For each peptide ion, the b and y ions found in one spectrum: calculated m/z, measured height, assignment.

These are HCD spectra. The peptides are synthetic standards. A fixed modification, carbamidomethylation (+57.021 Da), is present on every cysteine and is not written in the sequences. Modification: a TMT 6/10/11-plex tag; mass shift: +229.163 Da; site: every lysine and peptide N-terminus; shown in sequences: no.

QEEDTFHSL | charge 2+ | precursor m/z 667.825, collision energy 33
110.071	100	imm. H
219.134	5	y2
356.193	28	y3
358.229	4	b1
487.271	4	b2
503.261	2	y4
558.762	44	b7^2
602.278	38	b8^2
604.309	5	y5
616.314	5	b3
731.341	28	b4
832.389	37	b5
979.457	79	b6

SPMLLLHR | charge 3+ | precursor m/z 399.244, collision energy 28
156.593	6	y2^2
175.119	22	y1
213.135	11	y3^2
269.677	16	y4^2
312.178	42	y2
317.202	30	b1
326.219	5	y5^2
414.255	5	b2
425.262	91	y3
538.346	72	y4
545.295	100	b3
651.430	24	y5
658.380	59	b4
771.464	12	b5
782.471	1	y6
884.548	2	b6

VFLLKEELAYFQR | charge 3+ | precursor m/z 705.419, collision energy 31
175.119	37	y1
303.178	3	y2
329.239	37	b1
450.246	7	y3
476.307	15	b2
530.370	24	b5^2
589.391	13	b3
594.891	30	b6^2
613.309	10	y4
659.413	74	b7^2
684.346	12	y5
702.475	11	b4
706.890	25	y9^2
715.955	48	b8^2
751.473	93	b9^2
763.432	21	y10^2
797.430	22	y6
819.974	24	y11^2
833.005	69	b10^2
893.509	100	y12^2
906.539	31	b11^2
926.473	14	y7
970.568	36	b12^2
1055.516	14	y8

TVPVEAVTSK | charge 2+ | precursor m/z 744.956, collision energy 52
331.218	100	b1
376.276	12	y1
430.286	25	b2
463.308	9	y2
527.339	1	b3
564.355	6	y3
626.407	3	b4
663.424	2	y4
734.461	1	y5
755.450	3	b5

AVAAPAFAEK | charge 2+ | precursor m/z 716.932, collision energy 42
301.207	89	b1
376.276	39	y1
400.276	74	b2
471.313	100	b3
505.318	19	y2
542.350	46	b4
576.355	19	y3
639.403	3	b5
710.440	10	b6
723.424	13	y4
794.461	6	y5
857.508	4	b7
891.514	31	y6
928.545	2	b8
962.551	6	y7
1033.588	6	y8
1057.588	1	b9
1132.656	2	y9

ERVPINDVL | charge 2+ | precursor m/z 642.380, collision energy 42
132.102	3	y1
231.170	4	y2
356.221	6	b4^2
359.213	4	b1
412.763	4	b5^2
469.785	15	b6^2
515.314	7	b2
527.298	100	b7^2
576.832	5	b8^2
614.382	4	b3
1053.589	10	b7

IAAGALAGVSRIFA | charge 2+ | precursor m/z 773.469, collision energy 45
237.123	10	y2
343.254	86	b1
414.291	64	b2
485.328	30	b3
506.309	5	y4
542.350	44	b4
593.341	8	y5
598.869	10	b11^2
613.387	100	b5
726.471	43	b6
749.430	8	y7
797.508	29	b7
820.468	8	y8
854.530	48	b8
933.552	7	y9
953.598	7	b9
1061.610	12	y11
1132.647	22	y12
1203.684	18	y13

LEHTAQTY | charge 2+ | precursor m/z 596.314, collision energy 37
182.081	35	y1
283.129	23	y2
343.254	17	b1
355.705	88	b4^2
391.224	37	b5^2
411.187	1	y3
455.253	31	b6^2
472.297	100	b2
505.777	4	b7^2
609.356	89	b3
710.403	53	b4
781.441	47	b5
909.499	10	b6

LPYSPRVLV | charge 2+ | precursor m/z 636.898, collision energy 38
231.170	10	y2
343.254	90	b1
440.307	2	b2
465.774	2	y8^2
472.282	23	b6^2
521.816	5	b7^2
578.358	6	b8^2
583.393	9	y5
603.370	8	b3
670.425	6	y6
690.402	24	b4
833.488	5	y7
930.541	100	y8

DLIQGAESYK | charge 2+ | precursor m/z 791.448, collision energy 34
345.197	95	b1
376.276	76	y1
458.281	100	b2
539.339	37	y2
571.365	82	b3
626.371	44	y3
699.424	46	b4
755.414	21	y4
756.445	20	b5
826.451	14	y5
827.482	20	b6
883.472	48	y6
956.525	18	b7
1011.531	34	y7
1043.557	9	b8
1124.615	15	y8
1206.620	4	b9
1237.699	10	y9

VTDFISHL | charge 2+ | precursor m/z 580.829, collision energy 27
132.102	5	y1
269.161	74	y2
329.239	6	b1
356.193	50	y3
469.277	5	y4
515.282	81	b7^2
545.313	40	b3
616.345	16	y5
692.382	36	b4
805.466	56	b5
892.498	100	b6